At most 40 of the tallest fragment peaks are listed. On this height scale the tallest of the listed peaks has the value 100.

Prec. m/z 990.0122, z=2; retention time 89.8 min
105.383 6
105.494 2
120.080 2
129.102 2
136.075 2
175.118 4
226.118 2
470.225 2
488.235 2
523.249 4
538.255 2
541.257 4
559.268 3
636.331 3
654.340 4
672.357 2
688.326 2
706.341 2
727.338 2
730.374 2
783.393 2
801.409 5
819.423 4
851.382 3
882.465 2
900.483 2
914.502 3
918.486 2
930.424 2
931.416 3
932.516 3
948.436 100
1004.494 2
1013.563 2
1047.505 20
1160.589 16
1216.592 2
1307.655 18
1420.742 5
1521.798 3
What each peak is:
m/z 175.118: y1
m/z 538.255: y4
m/z 851.382: y7
m/z 948.436: y8
m/z 1047.505: y9
m/z 1160.589: y10
m/z 1307.655: y11
m/z 654.340: y11^2
m/z 1420.742: y12
m/z 1521.798: y13
m/z 559.268: b6
m/z 672.357: b7
m/z 819.423: b8
m/z 932.516: b9
m/z 930.424: y8-H2O
m/z 931.416: y8-NH3
m/z 541.257: b6-H2O
m/z 801.409: b8-H2O
m/z 914.502: b9-H2O
m/z 1013.563: b10-H2O
m/z 120.080: imm F
Hits: {"LADGTTLFLVPPSEFSER": 0.99}
Mass error: +2.6 ppm
Explained intensity: 83%
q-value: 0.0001
Order not fixed by the main ion series: L1-T5, P12-E14, F15-E17

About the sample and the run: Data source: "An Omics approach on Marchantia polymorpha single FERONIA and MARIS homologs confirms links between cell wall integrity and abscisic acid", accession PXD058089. Species of origin: Marchantia polymorpha. Sample conditions: run type: fraction series; material: thallus with rhizoids; pooled conditions: Tak-1, Tak-2, Mpfer-1, Mpmri-1; extract: strong cation exchange fractionation; fraction: SCX fraction 7. Proteolytic enzyme: trypsin. Fragment spectra were generated by HCD and measured on Q Exactive Plus.